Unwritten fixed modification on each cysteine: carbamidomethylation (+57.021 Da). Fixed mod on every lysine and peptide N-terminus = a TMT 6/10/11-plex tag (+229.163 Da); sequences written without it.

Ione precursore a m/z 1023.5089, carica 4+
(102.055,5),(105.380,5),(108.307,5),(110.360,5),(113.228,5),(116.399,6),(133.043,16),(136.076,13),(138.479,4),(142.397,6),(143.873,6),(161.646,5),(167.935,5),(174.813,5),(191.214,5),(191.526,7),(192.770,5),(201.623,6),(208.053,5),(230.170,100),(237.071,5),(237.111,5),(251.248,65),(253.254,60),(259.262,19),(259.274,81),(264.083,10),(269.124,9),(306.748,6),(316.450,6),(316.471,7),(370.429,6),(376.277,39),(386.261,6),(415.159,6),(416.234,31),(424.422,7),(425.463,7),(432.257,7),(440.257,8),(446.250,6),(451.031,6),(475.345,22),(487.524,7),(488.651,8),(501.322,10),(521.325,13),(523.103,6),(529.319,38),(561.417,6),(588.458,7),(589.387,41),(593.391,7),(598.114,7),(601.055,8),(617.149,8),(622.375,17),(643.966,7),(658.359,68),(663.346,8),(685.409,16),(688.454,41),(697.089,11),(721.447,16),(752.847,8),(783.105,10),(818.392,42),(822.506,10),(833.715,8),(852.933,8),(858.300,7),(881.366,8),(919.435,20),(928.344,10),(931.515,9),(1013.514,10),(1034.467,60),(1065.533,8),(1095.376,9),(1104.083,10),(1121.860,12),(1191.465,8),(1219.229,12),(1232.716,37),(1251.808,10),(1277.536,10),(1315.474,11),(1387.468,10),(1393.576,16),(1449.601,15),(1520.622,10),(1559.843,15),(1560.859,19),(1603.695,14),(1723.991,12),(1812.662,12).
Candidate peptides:
#1 ADIECTDNEDGACMVTYKPTEPGNYIVNVK: firm
Elemental formula: C167[13C]12H283N40[15N]3O59S3; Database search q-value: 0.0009; Protein: Calponin-homology (CH) domain-containing protein (MGAL_10B092334B, A0A8B6CEG0); Protein positions: 2201-2230; Observed mass: 4090.006 Da
Interpreted peaks:
- 102.055: imm(E)
- 133.043: imm(C(cam))
- 136.076: imm(Y)
- 230.170: whole tag
- 269.124: internal PGN
- 376.277: y1
- 416.234: b2
- 475.345: y2
- 501.322: a3
- 529.319: b3
- 589.387: y3
- 622.375: internal TYK
- 658.359: b4
- 685.409: internal KPTE
- 688.454: y4
- 721.447: internal VTYK
- 818.392: b5
- 919.435: b6
- 1034.467: b7
- 1232.716: y9
- 1277.536: b9
- 1449.601: b11
- 1520.622: b12
- 1559.843: y12
- 1560.859: y12 M+1

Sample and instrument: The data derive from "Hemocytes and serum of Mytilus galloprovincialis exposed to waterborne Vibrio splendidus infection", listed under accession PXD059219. The sample was obtained from Mytilus galloprovincialis. Proteins were cut into peptides with trypsin. The experiment used LTQ Orbitrap Elite as its mass spectrometer.